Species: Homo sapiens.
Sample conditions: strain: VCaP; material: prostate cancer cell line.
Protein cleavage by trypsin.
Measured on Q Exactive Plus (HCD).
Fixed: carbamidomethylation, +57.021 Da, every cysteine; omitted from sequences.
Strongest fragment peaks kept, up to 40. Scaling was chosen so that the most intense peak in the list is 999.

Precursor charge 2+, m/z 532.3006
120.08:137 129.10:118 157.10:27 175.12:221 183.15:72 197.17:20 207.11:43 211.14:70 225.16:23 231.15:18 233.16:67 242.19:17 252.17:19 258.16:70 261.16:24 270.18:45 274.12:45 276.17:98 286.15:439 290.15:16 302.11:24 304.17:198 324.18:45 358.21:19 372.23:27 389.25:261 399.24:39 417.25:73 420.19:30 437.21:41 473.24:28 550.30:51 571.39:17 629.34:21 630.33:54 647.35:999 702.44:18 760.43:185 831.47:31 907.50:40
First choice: (fo)-KFLPLFDR
Posterior probability: 85%
Lower-ranked matches: K(fo)FLPLFDR - 5%
Formula: C52H78N12O12
Calculated mass: 1062.5862 Da
Precursor error: +0.4 ppm
Share of listed intensity explained: 89%
Bonds covered: 7 of 7
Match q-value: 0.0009
Protein's organism: Homo sapiens
Neutral mass: 1062.587 Da
Ions assigned, taking the likeliest candidate: 647.35 y5, 286.15 b2-18, 389.25 a3, 175.12 y1, 304.17 b2, 760.43 y6, 120.08 Imm-F, 129.10 a1, 276.17 a2, 417.25 b3, 183.15 LP-28 internal, 211.14 LP internal, 233.16 FL-28 internal, 630.33 y5-17, 550.30 y4, 324.18 y5^2, 437.21 y3, 907.50 y7, 399.24 b3-18, 420.19 y3-17, 473.24 PLFD internal, 157.10 b1, 261.16 FL internal, 629.34 y5-18, 358.21 FLP internal, 290.15 y2